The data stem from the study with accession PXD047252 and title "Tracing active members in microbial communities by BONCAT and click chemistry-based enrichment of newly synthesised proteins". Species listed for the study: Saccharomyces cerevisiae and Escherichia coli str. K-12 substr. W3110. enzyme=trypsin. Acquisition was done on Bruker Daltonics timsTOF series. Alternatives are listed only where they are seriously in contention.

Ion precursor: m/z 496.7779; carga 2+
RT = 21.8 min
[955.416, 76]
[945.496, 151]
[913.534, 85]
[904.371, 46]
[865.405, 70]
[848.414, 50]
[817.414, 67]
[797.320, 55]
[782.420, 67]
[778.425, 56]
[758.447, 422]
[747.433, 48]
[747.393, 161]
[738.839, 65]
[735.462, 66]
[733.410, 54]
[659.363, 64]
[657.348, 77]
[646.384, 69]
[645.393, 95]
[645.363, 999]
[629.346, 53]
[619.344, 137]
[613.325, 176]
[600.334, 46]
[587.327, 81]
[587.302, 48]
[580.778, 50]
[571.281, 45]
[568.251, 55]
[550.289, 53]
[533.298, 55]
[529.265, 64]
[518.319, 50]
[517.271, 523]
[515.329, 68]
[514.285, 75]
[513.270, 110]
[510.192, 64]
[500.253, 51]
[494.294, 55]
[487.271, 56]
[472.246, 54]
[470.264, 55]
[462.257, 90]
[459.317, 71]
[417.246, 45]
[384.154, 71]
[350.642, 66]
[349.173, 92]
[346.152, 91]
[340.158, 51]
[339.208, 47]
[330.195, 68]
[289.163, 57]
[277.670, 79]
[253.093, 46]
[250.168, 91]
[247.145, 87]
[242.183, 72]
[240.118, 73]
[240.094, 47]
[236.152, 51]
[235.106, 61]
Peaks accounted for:
| m/z | ion |
|---|---|
| 517.27 | y4 |
| 645.36 | y5 +K |
| 758.45 | y6 +I |
| 235.11 | b2 +AY |
| 500.25 | y4-NH3 |
First choice: AYIKVNER
Confidence: unlikely
Precursor neutral mass: 991.541 Da